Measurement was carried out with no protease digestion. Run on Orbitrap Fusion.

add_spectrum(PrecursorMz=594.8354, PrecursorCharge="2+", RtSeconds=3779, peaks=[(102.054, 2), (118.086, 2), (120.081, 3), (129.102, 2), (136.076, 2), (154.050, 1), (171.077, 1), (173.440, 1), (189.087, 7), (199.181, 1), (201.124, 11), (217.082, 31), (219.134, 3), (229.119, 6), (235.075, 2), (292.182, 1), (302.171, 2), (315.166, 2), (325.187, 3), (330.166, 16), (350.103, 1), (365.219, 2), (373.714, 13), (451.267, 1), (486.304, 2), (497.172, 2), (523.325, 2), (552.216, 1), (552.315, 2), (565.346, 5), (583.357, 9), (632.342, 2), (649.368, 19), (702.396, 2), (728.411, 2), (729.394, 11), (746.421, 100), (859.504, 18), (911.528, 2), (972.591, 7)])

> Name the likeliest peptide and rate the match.
SEILPPTLRY (99%)

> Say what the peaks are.
102.054	imm. E
136.076	imm. Y
189.087	a(2)
217.082	b(2)
302.171	a(3)
325.187	y(5)^2
330.166	b(3)
373.714	y(6)^2
451.267	y(3)
552.315	y(4)
565.346	int PPTLR
632.342	y(5)-NH3
649.368	y(5)
728.411	y(6)-H2O
729.394	y(6)-NH3
746.421	y(6)
859.504	y(7)
972.591	y(8)

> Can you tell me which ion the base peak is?
For m/z 746.421, the assignment is y(6): the last 6 residues (PPTLRY), charge 1+.

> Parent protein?
Ras GTPase-activating protein 1 (RASA1, P20936), residues 863 to 872.